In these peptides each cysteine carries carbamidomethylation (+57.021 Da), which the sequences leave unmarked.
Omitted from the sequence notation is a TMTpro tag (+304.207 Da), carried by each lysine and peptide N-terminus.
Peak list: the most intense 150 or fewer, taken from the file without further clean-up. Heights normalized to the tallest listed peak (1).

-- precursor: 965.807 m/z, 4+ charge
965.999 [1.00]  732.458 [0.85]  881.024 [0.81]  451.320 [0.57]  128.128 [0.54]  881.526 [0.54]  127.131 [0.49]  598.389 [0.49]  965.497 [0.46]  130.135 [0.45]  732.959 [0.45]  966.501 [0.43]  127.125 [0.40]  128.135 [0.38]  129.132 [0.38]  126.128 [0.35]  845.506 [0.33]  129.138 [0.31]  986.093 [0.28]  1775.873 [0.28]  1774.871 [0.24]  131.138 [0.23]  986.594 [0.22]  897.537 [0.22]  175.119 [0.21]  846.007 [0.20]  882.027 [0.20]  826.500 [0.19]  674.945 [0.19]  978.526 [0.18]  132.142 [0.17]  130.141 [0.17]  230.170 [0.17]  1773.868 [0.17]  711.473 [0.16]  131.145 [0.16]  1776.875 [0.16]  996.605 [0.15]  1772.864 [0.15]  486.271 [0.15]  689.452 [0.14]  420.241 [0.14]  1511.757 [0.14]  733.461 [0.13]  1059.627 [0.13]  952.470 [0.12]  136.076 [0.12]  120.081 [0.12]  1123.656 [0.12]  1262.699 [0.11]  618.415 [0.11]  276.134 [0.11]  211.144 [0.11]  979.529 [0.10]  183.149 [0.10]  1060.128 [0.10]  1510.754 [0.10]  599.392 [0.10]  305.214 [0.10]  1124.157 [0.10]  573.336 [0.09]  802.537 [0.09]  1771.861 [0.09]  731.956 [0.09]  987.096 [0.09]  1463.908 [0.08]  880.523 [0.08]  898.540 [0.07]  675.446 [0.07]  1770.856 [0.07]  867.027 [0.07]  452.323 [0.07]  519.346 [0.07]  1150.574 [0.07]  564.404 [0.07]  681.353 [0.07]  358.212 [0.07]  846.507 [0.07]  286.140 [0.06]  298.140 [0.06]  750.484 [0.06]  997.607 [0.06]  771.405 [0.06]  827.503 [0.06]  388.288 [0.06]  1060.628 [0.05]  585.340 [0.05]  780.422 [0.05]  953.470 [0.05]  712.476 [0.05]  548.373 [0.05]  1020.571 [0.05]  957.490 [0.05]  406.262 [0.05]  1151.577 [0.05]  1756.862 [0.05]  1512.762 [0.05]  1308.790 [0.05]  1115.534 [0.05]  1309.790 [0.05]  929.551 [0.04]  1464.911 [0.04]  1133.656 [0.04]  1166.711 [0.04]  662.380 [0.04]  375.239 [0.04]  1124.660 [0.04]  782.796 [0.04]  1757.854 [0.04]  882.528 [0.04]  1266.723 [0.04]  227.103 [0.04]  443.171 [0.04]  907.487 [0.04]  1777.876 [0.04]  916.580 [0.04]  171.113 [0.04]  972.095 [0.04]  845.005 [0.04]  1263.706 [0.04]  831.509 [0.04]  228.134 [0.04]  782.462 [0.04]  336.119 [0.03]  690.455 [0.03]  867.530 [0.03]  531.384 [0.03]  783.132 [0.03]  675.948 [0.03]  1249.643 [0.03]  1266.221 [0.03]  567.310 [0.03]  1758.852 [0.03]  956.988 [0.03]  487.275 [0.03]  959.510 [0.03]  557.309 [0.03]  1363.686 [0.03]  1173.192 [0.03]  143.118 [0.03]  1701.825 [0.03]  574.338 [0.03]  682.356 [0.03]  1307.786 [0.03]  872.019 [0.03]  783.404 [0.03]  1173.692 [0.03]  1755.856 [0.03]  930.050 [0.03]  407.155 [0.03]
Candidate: TIVAINKDPEAPIFQVADYGIVADLFK, probability 99%
Mods: only the fixed ones
Monoisotopic mass: 3859.1957 Da
Backbone bonds with an ion: 23 of 26
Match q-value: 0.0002
From protein: Electron transfer flavoprotein subunit alpha, mitochondrial (Etfa, Q99LC5)
Location: 295-321
Species: Mus musculus
Neutral mass: 3859.199 Da
Residues the ladder does not order: P9-E10, A17-D18, G20-I21
Fragment assignments:
120.081 imm(F)
126.128 tag reporter
127.125 tag reporter
127.131 tag reporter
128.128 tag reporter
128.135 tag reporter
129.132 tag reporter
129.138 tag reporter
130.135 tag reporter
130.141 tag reporter
131.138 tag reporter
131.145 tag reporter
132.142 tag reporter
136.076 imm(Y)
143.118 internal VA-CO
171.113 internal VA
183.149 internal PI-CO
211.144 internal PI
227.103 internal PE
228.134 internal IN
276.134 internal FQ
286.140 internal VAD
298.140 internal PEA
305.214 cleaved tag
336.119 internal DYG
358.212 internal PIF
406.262 b1
407.155 internal ADYG
451.320 y1
452.323 y1 13C
486.271 internal PIFQ
487.275 internal PIFQ 13C
519.346 b2
585.340 internal PIFQV
598.389 y2
599.392 y2 13C
618.415 b3
662.380 internal NKD
674.945 b7^2+
675.446 b7^2+ 13C
675.948 b7^2+ 13C2
689.452 b4
690.455 b4 13C
711.473 y3
712.476 y3 13C
732.458 b8^2+
732.959 b8^2+ 13C
733.461 b8^2+ 13C2
802.537 b5
826.500 y4
827.503 y4 13C
845.506 b10^2+
846.007 b10^2+ 13C
846.507 b10^2+ 13C2
872.019 b11-H2O^2+
881.024 b11^2+
881.526 b11^2+ 13C
882.027 b11^2+ 13C2
882.528 b11^2+ 13C3
897.537 y5
898.540 y5 13C
916.580 b6
929.551 b12^2+
930.050 b12^2+ 13C
986.093 b13^2+
986.594 b13^2+ 13C
987.096 b13^2+ 13C2
996.605 y6
997.607 y6 13C
1059.627 b14^2+
1060.128 b14^2+ 13C
1060.628 b14^2+ 13C2
1123.656 b15^2+
1124.157 b15^2+ 13C
1124.660 b15^2+ 13C2
1166.711 y8
1173.192 b16^2+
1173.692 b16^2+ 13C
1266.221 b18^2+
1266.723 b18^2+ 13C
1463.908 b8
1464.911 b8 13C

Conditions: The sample was taken from Mus musculus. Sample conditions: strain: C57BL/6J; material: embryonic heart ventricle; time: embryonic day 15.5; multiplexed genotypes: wild type and homozygous Actn2 p.Met228Thr (6 each). Proteins were proteolysed with trypsin. Data were collected on Q Exactive HF.